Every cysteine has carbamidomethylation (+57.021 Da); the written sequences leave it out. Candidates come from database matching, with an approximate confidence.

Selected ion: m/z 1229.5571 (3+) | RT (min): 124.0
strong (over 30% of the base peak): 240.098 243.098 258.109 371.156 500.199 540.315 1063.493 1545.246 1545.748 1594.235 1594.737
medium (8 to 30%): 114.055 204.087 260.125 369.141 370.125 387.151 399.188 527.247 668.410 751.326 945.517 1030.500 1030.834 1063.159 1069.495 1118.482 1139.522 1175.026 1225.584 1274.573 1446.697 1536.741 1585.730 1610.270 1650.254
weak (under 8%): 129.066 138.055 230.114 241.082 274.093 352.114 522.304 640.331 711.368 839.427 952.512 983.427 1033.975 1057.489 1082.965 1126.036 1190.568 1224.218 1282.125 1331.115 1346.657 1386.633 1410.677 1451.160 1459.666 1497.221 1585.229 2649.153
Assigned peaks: {"540.315": "y_5", "668.410": "y_6 +K", "945.517": "y_8 +NY", "1082.965": "y_18++", "1118.482": "y_19++ +A", "1175.026": "y_20++ +I", "1274.573": "y_22++ +AQ", "1331.115": "y_23++ +L", "1459.666": "y_25++ +EQ", "1594.235": "y_28++ +PTA", "114.055": "b_1 +(ac)-A", "243.098": "b_2 +E", "371.156": "b_3 +Q", "500.199": "b_4 +E", "1139.522": "b_10", "1033.975": "y_18-H3PO4++", "1069.495": "y_19-H3PO4++", "1126.036": "y_20-H3PO4++", "1225.584": "y_22-H3PO4++", "1282.125": "y_23-H3PO4++", "1386.633": "y_24-NH3++", "1410.677": "y_25-H3PO4++", "1451.160": "y_25-NH3++", "1545.246": "y_28-H3PO4++", "1585.229": "y_28-H2O++", "1585.730": "y_28-NH3++", "1650.254": "y_29-NH3++", "751.326": "b_7-H2O", "230.114": "internal-EQ-CO", "240.098": "internal-EQ-H2O", "258.109": "internal-EQ", "369.141": "internal-EQE-H2O", "387.151": "internal-EQE", "399.188": "internal-EPTA", "527.247": "internal-PTAEQ", "640.331": "internal-PTAEQL", "1545.748": "y_28-H3PO4++ M+1", "1594.737": "y_28++ M+1"}
Hits:
1) (ac)-AEQEPTAEQLAQIAAENEEDEHS(ph)VNYKPPAQK, 0.90
Theoretical neutral mass: 3685.6421 Da
Precursor mass error: +2.0 ppm
Intensity explained: 76%
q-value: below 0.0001
Residues the ladder does not order: P5-A7, E8-Q9, A11-Q12, A15-V24, N25-Y26, P28-K32

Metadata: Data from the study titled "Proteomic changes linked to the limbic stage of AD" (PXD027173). Sample source (organism): Homo sapiens. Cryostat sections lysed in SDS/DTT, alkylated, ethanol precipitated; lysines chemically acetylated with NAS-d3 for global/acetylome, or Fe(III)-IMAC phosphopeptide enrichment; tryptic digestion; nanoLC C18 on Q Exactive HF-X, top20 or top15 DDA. Sample conditions: material: brain tissue, entorhinal cortex; clinical group: Alzheimer's disease (Braak stage III-IV); extract: Fe(III)-IMAC phosphopeptide enrichment. Proteins were cut into peptides with trypsin. Fragmentation = HCD.